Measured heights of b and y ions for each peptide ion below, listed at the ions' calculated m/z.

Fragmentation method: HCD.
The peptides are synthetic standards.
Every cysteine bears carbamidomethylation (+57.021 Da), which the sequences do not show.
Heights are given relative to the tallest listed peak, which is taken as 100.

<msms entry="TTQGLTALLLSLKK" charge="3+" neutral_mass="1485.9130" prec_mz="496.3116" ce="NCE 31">
<mz_values>147.113 203.103 275.208 294.708 331.161 351.250 388.183 388.292 407.792 443.310 475.324 493.834 501.267 550.376 578.887 588.408 602.314 642.916 673.352 693.440 701.492 786.436 814.576 885.613 986.661 1099.745 1156.766</mz_values>
<intensity_values>19 42 29 11 2 12 2 17 8 10 77 23 3 3 41 100 3 19 7 8 80 5 50 41 49 7 16</intensity_values>
<ann>"y(1)" "b(2)" "y(2)" "y(5)++" "b(3)" "y(6)++" "b(4)" "y(3)" "y(7)++" "y(8)++" "y(4)" "y(9)++" "b(5)" "y(10)++" "y(11)++" "y(5)" "b(6)" "y(12)++" "b(7)" "y(13)++" "y(6)" "b(8)" "y(7)" "y(8)" "y(9)" "y(10)" "y(11)"</ann>
</msms>

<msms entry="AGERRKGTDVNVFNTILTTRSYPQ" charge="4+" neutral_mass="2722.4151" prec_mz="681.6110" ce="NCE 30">
<mz_values>129.066 147.076 244.129 258.108 407.193 414.210 426.714 428.565 477.588 483.256 486.254 515.602 535.789 549.285 586.980 592.810 642.344 650.326 658.357 715.879 744.073 751.373 772.900 773.084 823.424 827.433 852.421 879.966 936.508 965.505 971.502 1078.589 1179.637 1293.680</mz_values>
<intensity_values>2 38 100 6 4 2 1 2 2 3 23 6 1 26 1 17 47 7 3 41 9 19 40 17 48 82 59 30 6 82 2 7 3 2</intensity_values>
<ann>"b(2)" "y(1)" "y(2)" "b(3)" "y(3)" "b(4)" "y(7)++" "b(12)+++" "b(13)+++" "y(8)++" "b(9)++" "b(14)+++" "b(10)++" "b(15)+++" "b(16)+++" "b(11)++" "b(12)++" "y(5)" "b(18)+++" "b(13)++" "b(20)+++" "y(6)" "b(14)++" "b(21)+++" "b(15)++" "y(14)++" "y(7)" "b(16)++" "b(17)++" "y(8)" "b(9)" "y(9)" "y(10)" "y(11)"</ann>
</msms>

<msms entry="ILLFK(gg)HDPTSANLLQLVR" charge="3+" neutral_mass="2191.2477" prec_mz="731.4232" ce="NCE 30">
<mz_values>175.119 227.175 274.187 340.259 387.271 515.330 606.359 628.414 633.846 669.364 726.386 732.402 741.498 782.928 853.471 855.541 866.525 926.578 927.005 981.552 983.547 1013.610 1040.089 1114.658 1211.711 1326.738 1463.797</mz_values>
<intensity_values>17 84 8 12 12 48 18 81 4 9 15 21 32 11 36 46 4 21 37 20 100 34 16 4 29 10 6</intensity_values>
<ann>"y(1)" "b(2)" "y(2)" "b(3)" "y(3)" "y(4)" "y(11)++" "y(5)" "b(10)++" "b(11)++" "b(12)++" "y(13)++" "y(6)" "b(13)++" "y(14)++" "y(7)" "b(6)" "y(8)" "y(15)++" "b(7)" "y(16)++" "y(9)" "y(17)++" "y(10)" "y(11)" "y(12)" "y(13)"</ann>
</msms>

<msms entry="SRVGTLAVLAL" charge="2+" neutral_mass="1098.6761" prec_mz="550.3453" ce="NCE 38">
<mz_values>132.102 203.139 244.140 307.685 316.223 343.203 392.737 501.278 614.362 685.399 757.482 784.468 897.552 968.589</mz_values>
<intensity_values>18 23 1 1 1 8 1 2 12 80 18 100 22 6</intensity_values>
<ann>"y(1)" "y(2)" "b(2)" "b(6)++" "y(3)" "b(7)++" "b(8)++" "b(5)" "b(6)" "b(7)" "y(8)" "b(8)" "b(9)" "b(10)"</ann>
</msms>

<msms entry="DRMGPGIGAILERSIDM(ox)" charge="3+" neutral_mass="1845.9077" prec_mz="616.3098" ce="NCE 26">
<mz_values>166.053 281.080 364.181 392.692 394.164 428.211 440.216 481.196 484.753 496.758 532.276 541.295 560.787 605.816 614.271 637.297 683.867 727.356 766.340 783.925 841.438 855.414 879.424 968.498 992.508 1063.545 1081.582 1120.567</mz_values>
<intensity_values>26 54 6 23 4 61 21 7 32 16 4 12 5 2 15 22 22 32 75 89 50 85 100 33 20 3 1 7</intensity_values>
<ann>"y(1)" "y(2)" "b(7)++" "b(8)++" "y(3)" "b(9)++" "y(7)++" "y(4)" "b(10)++" "y(8)++" "y(9)++" "b(11)++" "y(10)++" "b(12)++" "b(6)" "y(5)" "b(13)++" "b(7)" "y(6)" "b(15)++" "b(16)++" "b(9)" "y(7)" "b(10)" "y(8)" "y(9)" "b(11)" "y(10)"</ann>
</msms>

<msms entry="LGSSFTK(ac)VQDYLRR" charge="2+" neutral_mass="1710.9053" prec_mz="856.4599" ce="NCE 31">
<mz_values>171.113 175.119 258.145 331.220 345.177 560.317 607.367 610.841 684.375 722.394 727.891 763.398 771.407 799.918 850.453 862.467 949.521 1105.552 1220.675 1537.801</mz_values>
<intensity_values>6 69 5 3 3 6 100 14 15 3 13 11 22 20 12 5 6 27 5 17</intensity_values>
<ann>"b(2)" "y(1)" "b(3)" "y(2)" "b(4)" "y(8)++" "y(4)" "y(9)++" "y(10)++" "y(5)" "y(11)++" "b(7)" "y(12)++" "y(13)++" "y(6)" "b(8)" "y(7)" "b(10)" "y(9)" "b(13)"</ann>
</msms>

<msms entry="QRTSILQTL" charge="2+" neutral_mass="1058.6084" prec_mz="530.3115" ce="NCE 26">
<mz_values>132.102 233.150 285.167 350.211 361.208 386.215 414.240 464.764 473.247 474.292 586.331 699.415 827.473 928.521</mz_values>
<intensity_values>17 72 4 10 10 1 27 32 3 2 41 72 100 12</intensity_values>
<ann>"y(1)" "y(2)" "b(2)" "b(6)++" "y(3)" "b(3)" "b(7)++" "b(8)++" "b(4)" "y(4)" "b(5)" "b(6)" "b(7)" "b(8)"</ann>
</msms>

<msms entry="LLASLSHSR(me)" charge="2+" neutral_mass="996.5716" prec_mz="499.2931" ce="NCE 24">
<mz_values>189.135 227.175 276.167 298.213 307.174 350.690 385.245 386.209 413.226 442.751 498.329 500.258 613.342 700.374 771.411 884.495</mz_values>
<intensity_values>3 41 4 12 2 10 7 65 11 40 3 36 17 35 100 5</intensity_values>
<ann>"y(1)" "b(2)" "y(2)" "b(3)" "y(5)++" "y(6)++" "b(4)" "y(7)++" "y(3)" "y(8)++" "b(5)" "y(4)" "y(5)" "y(6)" "y(7)" "y(8)"</ann>
</msms>

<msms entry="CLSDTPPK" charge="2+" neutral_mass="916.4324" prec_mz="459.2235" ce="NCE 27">
<mz_values>147.113 244.166 274.122 341.218 361.154 442.266 476.181 557.293 577.229 644.325 757.409</mz_values>
<intensity_values>4 12 24 40 5 32 5 7 5 100 11</intensity_values>
<ann>"y(1)" "y(2)" "b(2)" "y(3)" "b(3)" "y(4)" "b(4)" "y(5)" "b(5)" "y(6)" "y(7)"</ann>
</msms>

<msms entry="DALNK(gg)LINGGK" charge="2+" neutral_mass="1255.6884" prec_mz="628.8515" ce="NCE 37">
<mz_values>147.113 187.071 204.134 261.156 300.155 375.199 414.198 422.256 479.277 488.283 535.819 601.367 656.336 843.505 957.548 1070.632</mz_values>
<intensity_values>32 54 21 64 14 97 5 7 8 78 8 100 6 40 52 8</intensity_values>
<ann>"y(1)" "b(2)" "y(2)" "y(3)" "b(3)" "y(4)" "b(4)" "y(7)++" "y(8)++" "y(5)" "y(9)++" "y(6)" "b(5)" "y(7)" "y(8)" "y(9)"</ann>
</msms>

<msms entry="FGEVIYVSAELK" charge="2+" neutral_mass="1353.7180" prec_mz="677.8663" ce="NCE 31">
<mz_values>147.113 205.097 260.197 334.140 389.239 433.208 460.277 546.292 547.309 646.377 709.356 809.440 922.524 1021.593 1150.635 1207.657</mz_values>
<intensity_values>5 46 11 98 7 37 9 5 36 36 2 100 79 24 5 12</intensity_values>
<ann>"y(1)" "b(2)" "y(2)" "b(3)" "y(3)" "b(4)" "y(4)" "b(5)" "y(5)" "y(6)" "b(6)" "y(7)" "y(8)" "y(9)" "y(10)" "y(11)"</ann>
</msms>